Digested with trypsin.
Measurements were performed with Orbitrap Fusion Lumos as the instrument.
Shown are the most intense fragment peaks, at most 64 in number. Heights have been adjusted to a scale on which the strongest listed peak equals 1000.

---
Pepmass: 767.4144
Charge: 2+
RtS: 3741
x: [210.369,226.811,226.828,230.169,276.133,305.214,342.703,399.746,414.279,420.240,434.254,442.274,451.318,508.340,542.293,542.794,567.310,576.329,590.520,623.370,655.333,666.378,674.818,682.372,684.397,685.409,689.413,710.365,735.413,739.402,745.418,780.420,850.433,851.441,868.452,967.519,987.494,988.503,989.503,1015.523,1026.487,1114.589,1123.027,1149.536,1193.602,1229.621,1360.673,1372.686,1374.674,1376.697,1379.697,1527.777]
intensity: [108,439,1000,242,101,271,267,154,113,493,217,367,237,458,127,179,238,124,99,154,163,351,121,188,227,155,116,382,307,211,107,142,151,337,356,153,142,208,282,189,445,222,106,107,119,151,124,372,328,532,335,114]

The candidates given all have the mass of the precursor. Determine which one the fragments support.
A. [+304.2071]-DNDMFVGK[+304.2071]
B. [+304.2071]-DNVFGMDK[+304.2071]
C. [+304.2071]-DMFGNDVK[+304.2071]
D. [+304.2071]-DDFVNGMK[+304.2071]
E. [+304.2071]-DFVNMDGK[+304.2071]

Option E: [+304.2071]-DFVNMDGK[+304.2071].

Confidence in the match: almost certain, 99%
Labelled peaks:
420.240: b1
508.340: y2
1026.487: b6
868.452: y5
666.378: b3
305.214: intact tag
567.310: b2
451.318: y1
1114.589: y7
623.370: y3
967.519: y6
850.433: y5-H2O
780.420: b4